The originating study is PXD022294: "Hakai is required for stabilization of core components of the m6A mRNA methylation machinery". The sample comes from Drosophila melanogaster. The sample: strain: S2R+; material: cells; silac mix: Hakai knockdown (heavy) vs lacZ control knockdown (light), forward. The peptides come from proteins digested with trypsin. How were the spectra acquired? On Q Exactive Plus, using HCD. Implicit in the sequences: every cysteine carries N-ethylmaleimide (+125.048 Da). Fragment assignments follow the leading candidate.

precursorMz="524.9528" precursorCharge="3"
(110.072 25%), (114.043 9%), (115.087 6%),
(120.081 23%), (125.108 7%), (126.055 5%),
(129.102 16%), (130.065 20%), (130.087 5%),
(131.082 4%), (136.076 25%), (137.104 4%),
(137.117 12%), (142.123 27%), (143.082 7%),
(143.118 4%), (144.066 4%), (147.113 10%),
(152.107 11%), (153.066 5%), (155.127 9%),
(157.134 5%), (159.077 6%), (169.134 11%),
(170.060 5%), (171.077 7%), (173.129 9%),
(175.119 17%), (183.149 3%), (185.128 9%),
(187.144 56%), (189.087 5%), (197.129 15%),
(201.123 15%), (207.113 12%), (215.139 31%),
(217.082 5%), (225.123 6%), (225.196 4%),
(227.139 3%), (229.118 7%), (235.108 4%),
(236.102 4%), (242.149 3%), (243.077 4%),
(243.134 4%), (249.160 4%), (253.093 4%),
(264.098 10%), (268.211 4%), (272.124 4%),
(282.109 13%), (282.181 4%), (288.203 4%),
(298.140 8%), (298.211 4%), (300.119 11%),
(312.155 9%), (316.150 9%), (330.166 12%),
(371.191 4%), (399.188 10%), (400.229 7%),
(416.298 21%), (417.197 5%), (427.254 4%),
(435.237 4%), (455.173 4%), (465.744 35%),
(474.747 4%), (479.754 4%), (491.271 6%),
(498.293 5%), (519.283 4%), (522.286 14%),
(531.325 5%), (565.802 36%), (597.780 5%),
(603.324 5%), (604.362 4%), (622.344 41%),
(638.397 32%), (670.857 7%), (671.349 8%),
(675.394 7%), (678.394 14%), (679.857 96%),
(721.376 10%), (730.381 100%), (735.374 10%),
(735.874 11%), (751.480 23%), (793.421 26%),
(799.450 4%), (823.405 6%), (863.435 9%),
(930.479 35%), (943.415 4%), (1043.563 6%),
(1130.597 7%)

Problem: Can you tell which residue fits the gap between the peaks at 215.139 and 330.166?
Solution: The difference is 115.027, which corresponds to aspartate (D), residue mass 115.027.

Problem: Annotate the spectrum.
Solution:
- y1, 175.119
- y2, 288.203
- y3, 416.298
- y4, 531.325
- y5, 678.394
- y6, 793.421
- y7, 930.479
- y7²⁺, 465.744
- y8, 1043.563
- y8²⁺, 522.286
- y9, 1130.597
- y9²⁺, 565.802
- y10²⁺, 622.344
- y11²⁺, 679.857
- y12²⁺, 730.381
- b2, 215.139
- b3, 330.166
- y11-H2O²⁺, 670.857
- y11-NH3²⁺, 671.349
- y12-H2O²⁺, 721.376
- b2-H2O, 197.129
- b3-H2O, 312.155
- a2, 187.144
- int. LS-CO, 173.129
- int. TD-CO, 189.087
- int. LS, 201.123
- int. TD, 217.082
- int. DL, 229.118
- int. HD, 253.093
- int. DLS-H2O, 298.140
- int. DLS, 316.150
- int. TDLS, 417.197
- imm(H), 110.072
- imm(F), 120.081

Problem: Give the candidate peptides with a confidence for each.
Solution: LTDLSIHDFDKLR
Probability: 99%
Lower-ranked matches: none close

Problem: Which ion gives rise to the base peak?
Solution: The peak at m/z 730.381 is the ion y12²⁺, which here means the last 12 residues (TDLSIHDFDKLR), charge 2+.

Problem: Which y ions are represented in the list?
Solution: y1, y2, y3, y4, y5, y6, y7, y8, y9, y10, y11 and y12.

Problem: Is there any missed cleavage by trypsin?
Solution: Uncut after K11; total 1.

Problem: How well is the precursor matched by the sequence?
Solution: m/z (calc) = 524.9509; error = +3.7 ppm.